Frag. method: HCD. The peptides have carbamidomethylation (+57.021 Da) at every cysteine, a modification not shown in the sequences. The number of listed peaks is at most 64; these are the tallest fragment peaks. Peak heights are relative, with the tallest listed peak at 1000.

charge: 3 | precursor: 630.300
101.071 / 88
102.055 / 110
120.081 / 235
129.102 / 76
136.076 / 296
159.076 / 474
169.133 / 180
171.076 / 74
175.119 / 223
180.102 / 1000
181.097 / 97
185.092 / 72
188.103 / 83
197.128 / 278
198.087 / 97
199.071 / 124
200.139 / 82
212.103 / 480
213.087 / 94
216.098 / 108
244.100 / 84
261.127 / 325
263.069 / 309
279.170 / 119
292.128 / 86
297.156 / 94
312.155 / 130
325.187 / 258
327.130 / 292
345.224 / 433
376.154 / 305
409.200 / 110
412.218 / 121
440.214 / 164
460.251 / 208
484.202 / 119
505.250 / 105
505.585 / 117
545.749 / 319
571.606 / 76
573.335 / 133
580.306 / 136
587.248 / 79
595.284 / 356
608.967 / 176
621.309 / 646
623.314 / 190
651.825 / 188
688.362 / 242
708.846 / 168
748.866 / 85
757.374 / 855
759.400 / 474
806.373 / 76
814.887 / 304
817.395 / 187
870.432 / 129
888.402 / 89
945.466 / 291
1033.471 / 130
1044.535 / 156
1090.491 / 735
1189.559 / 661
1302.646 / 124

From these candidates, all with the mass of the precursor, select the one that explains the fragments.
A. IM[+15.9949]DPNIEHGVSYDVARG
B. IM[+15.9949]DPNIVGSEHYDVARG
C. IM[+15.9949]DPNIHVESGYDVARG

Answer: B
b and y ions matched to peaks: 11 for A, 16 for B and 11 for C.

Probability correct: 0.99
Assignments:
817.395	y7
409.200	y7²⁺
1033.471	y9
1090.491	y10
545.749	y10²⁺
1189.559	y11
595.284	y11²⁺
1302.646	y12
651.825	y12²⁺
708.846	y13²⁺
757.374	y14²⁺
505.250	y14³⁺
814.887	y15²⁺
888.402	y16²⁺
261.127	b2
376.154	b3
587.248	b5
748.866	y14-NH3²⁺
806.373	y15-NH3²⁺
197.128	b2-CH4SO
312.155	b3-CH4SO
608.967	parent-CH4SO³⁺
325.187	int PNI
327.130	int DPN
440.214	int DPNI
102.055	immonium E
136.076	immonium Y
505.585	y14³⁺ iso1